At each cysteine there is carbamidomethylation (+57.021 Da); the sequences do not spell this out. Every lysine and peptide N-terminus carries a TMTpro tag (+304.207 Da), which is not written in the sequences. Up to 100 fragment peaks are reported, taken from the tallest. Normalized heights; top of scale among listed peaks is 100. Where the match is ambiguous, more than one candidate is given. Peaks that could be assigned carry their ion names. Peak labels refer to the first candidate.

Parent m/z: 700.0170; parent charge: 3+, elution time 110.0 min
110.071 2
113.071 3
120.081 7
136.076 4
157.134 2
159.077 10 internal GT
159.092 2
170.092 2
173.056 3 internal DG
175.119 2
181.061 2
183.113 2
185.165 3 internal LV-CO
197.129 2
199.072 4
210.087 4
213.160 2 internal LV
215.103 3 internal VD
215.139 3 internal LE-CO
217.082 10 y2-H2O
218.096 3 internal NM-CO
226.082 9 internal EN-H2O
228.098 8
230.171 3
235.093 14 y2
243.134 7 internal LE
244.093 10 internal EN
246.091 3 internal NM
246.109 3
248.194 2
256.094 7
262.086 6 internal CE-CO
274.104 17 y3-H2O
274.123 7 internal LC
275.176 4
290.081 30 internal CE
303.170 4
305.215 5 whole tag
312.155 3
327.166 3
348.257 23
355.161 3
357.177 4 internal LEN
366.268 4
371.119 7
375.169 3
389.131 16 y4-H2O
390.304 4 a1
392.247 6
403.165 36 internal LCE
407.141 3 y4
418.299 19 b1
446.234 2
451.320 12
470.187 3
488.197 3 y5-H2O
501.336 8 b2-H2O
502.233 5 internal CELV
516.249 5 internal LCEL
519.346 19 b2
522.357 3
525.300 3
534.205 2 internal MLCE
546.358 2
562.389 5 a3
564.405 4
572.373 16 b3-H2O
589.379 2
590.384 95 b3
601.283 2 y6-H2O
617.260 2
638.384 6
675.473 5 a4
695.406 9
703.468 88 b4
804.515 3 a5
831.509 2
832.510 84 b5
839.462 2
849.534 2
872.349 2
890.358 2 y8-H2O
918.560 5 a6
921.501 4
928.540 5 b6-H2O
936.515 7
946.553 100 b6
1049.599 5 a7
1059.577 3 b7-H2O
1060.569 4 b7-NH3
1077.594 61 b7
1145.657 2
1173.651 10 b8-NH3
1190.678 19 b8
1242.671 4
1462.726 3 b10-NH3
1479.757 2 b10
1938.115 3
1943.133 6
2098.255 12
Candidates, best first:
- ITALENMLCELVDGTD, probability 99%
Modified residues: only the fixed ones
Molecular formula: C82[13C]7H149N19[15N]2O32S2
Calculated mass: 2097.0294 Da
Precursor error: -0.1 ppm
Intensity explained: 78%
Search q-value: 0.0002
Organism: Rattus norvegicus
Order taken from the database: C9-E10, L11-V12, D13-G14, T15-D16

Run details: In terms of species, the sample is from Rattus norvegicus. The sample: material: hippocampus; time: young adult (8 weeks old at start); tmt mix: ethanol gavage and water gavage rats; fraction: 2. Protease for the digest: trypsin. Data acquired on Q Exactive HF.